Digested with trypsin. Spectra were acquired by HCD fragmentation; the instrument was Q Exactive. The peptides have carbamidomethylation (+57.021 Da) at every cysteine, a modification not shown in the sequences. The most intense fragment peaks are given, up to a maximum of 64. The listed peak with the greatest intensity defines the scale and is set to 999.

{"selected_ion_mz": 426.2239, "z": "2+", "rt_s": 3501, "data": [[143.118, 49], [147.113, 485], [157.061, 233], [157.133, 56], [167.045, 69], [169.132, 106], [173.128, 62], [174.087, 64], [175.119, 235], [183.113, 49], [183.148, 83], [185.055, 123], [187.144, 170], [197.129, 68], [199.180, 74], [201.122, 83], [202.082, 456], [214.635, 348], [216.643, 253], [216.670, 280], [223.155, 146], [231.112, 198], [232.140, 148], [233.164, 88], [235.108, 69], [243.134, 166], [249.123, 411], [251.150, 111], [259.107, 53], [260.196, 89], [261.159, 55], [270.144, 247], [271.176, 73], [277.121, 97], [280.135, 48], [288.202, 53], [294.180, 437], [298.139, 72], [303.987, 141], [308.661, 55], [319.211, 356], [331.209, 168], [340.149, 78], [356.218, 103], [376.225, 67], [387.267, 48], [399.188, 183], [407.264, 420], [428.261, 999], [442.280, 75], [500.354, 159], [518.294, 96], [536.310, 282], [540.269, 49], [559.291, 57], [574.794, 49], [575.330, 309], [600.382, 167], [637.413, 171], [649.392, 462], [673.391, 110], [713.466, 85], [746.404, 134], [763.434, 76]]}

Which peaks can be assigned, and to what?
175.119 (y1 +R), 232.140 (y2 +G), 331.209 (y3 +V), 428.261 (y4 +P), 214.635 (y4(2+)), 575.330 (y5 +F), 277.121 (b2 +EF), 259.107 (b2-18), 249.123 (a2)

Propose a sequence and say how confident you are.
EFFPVGR
Confidence: 0.98
Alternative assignments: n/a
Likely also present: SNLELFK (2+, m/z 425.74): 147.113 (y1), 202.082 (b2), 294.180 (y2), 407.264 (y3), 536.310 (y4), 649.392 (y5), 763.434 (y6)